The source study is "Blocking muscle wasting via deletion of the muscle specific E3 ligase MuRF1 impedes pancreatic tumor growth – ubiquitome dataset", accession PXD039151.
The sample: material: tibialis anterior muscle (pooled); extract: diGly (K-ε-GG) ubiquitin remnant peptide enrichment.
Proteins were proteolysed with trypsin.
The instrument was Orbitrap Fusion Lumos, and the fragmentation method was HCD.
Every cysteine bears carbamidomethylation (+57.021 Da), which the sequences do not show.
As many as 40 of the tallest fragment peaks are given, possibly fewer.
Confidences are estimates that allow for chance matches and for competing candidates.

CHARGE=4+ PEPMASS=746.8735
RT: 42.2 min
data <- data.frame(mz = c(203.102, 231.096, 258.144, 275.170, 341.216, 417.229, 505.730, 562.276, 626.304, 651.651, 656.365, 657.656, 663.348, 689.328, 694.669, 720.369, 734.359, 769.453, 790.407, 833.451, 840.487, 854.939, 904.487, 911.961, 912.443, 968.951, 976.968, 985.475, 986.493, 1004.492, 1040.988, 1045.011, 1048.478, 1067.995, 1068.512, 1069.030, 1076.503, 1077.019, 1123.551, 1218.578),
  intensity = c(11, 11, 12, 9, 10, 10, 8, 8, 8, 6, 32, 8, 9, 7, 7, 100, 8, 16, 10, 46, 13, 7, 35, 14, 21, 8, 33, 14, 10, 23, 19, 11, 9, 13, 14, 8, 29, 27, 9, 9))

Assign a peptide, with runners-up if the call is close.
KKEFEM(ox)SNLQSKIEDEQALGM(ox)QLQK
Estimated confidence: high, 99%

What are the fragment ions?
258.14 = y2-NH3, 275.17 = y2, 417.23 = y7^2+, 505.73 = b8^2+, 562.28 = b9^2+, 626.30 = b10^2+, 651.65 = b16^3+, 663.35 = y5, 720.37 = y6, 769.45 = y7-CH4SO, 790.41 = b13^2+, 833.45 = y7, 840.49 = y8-CH4SO, 854.94 = b14^2+, 904.49 = y8, 912.44 = b15^2+, 976.97 = b16^2+, 1040.99 = b17^2+, 1068.00 = b18-NH3^2+, 1076.50 = b18^2+, 1123.55 = b9

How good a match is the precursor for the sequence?
From the calculated m/z, 746.8730, an error of +0.6 ppm follows.

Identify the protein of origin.
Myosin-4 (Myh4, Q5SX39), residues 1086 to 1110; it is shared, with other genes numbering 1.

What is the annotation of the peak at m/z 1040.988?
The identity of the m/z 1040.988 peak is b17^2+: the first 17 residues (KKEFEMSNLQSKIEDEQ), charge 2+.